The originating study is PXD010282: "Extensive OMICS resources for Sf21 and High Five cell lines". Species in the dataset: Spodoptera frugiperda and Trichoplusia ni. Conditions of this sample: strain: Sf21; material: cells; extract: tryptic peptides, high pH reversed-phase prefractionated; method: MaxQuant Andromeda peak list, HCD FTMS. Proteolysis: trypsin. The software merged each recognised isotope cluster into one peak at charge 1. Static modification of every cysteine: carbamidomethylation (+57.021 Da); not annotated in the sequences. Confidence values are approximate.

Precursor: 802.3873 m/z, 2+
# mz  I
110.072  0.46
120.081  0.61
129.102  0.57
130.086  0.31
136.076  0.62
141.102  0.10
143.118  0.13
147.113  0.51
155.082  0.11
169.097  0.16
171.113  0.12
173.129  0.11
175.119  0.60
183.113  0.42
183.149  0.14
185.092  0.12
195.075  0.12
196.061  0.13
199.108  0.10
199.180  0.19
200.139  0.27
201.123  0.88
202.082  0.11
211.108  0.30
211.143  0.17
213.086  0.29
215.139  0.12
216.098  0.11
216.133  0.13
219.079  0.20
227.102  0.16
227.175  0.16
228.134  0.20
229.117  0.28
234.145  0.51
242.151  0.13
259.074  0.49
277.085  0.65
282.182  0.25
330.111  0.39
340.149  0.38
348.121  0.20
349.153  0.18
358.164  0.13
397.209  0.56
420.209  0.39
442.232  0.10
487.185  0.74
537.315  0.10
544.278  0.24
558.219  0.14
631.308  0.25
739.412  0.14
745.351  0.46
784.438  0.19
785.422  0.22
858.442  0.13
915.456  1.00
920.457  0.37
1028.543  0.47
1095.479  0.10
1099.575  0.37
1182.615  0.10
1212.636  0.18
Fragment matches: {"y1 +K": 147.11, "y2 +S": 234.15, "y3 +Y": 397.21, "y4 +F": 544.28, "y5 +S": 631.31, "y6 +N": 745.35, "y7 +I": 858.44, "y8 +G": 915.46, "y9 +L": 1028.54, "y10 +A": 1099.58, "b2 +EV": 229.12, "b3 +E": 358.16, "y1-H2O": 129.10, "y1-NH3": 130.09, "y2-H2O": 216.13, "y11-CH4SO": 1182.62, "b2-H2O": 211.11, "b3-H2O": 340.15, "b4-H2O": 487.19, "b5-H2O": 558.22, "a2": 201.12, "internal LG-CO": 143.12, "internal LG": 171.11, "internal IN-CO": 200.14, "internal NS": 202.08, "internal M[Oxidation]A": 219.08, "internal IN": 228.13, "internal ALG": 242.15, "internal EM[Oxidation]-H2O": 259.07, "internal EM[Oxidation]": 277.09, "internal EM[Oxidation]A-H2O": 330.11, "internal EM[Oxidation]A": 348.12, "internal NSF": 349.15, "immonium F": 120.08, "immonium Y": 136.08}
Leading candidate: EVEM[Oxidation]ALGINSFYSK
Probability: 0.99
Alternative assignments: nothing close
Modifications: oxidation on M4 | Chemical formula: C71H110N16O24S | Mass error: +0.1 ppm | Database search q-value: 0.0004 | Measured neutral mass: 1602.760 Da | Order taken from the database: E1-V2